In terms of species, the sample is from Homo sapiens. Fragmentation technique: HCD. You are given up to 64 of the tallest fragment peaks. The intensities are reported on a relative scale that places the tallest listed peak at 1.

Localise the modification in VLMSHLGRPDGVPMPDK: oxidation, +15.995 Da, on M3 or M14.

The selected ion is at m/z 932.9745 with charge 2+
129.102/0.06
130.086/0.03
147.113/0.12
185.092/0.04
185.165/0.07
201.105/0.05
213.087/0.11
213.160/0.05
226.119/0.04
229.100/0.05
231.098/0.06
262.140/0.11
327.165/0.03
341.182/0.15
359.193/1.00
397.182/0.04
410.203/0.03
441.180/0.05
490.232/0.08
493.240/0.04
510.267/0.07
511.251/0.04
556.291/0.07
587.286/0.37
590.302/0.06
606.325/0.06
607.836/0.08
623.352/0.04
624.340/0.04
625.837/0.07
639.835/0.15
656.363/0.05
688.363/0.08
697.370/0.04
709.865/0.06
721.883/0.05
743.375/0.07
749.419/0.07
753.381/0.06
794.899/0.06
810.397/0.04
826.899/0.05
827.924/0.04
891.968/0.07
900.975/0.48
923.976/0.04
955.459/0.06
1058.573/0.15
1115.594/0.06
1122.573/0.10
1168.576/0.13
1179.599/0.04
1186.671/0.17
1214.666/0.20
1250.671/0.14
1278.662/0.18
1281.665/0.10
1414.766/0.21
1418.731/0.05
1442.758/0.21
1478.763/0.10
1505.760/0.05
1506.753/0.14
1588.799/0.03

A modification at M3 accounts for y5 at 587.286, b12++ at 639.835 and b12 at 1278.662, whereas one at M14 does not. The peptide is VLM[Oxidation]SHLGRPDGVPMPDK; the site is M3.

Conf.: 99%
Fragment assignments: 129.102 y1-H2O, 130.086 y1-NH3, 147.113 y1, 185.092 PD-CO internal, 185.165 a2, 201.105 PM-CO internal, 213.087 PD internal, 213.160 b2, 229.100 PM internal, 262.140 y2, 341.182 y3-H2O, 359.193 y3, 441.180 PMPD internal, 490.232 y4, 587.286 y5, 590.302 b11++, 639.835 b12++, 688.363 b13++, 697.370 b6, 709.865 y13++, 743.375 y7, 753.381 y14++, 794.899 y15-CH4SO++, 826.899 y15++, 900.975 precursor-CH4SO++, 923.976 precursor-H2O++, 955.459 y9, 1058.573 b10-CH4SO, 1115.594 b11-CH4SO, 1122.573 b10, 1168.576 y11, 1179.599 b11, 1214.666 b12-CH4SO, 1250.671 a12, 1278.662 b12, 1281.665 y12, 1418.731 y13, 1442.758 b14-CH4SO, 1478.763 a14, 1505.760 y14, 1506.753 b14, 1588.799 y15-CH4SO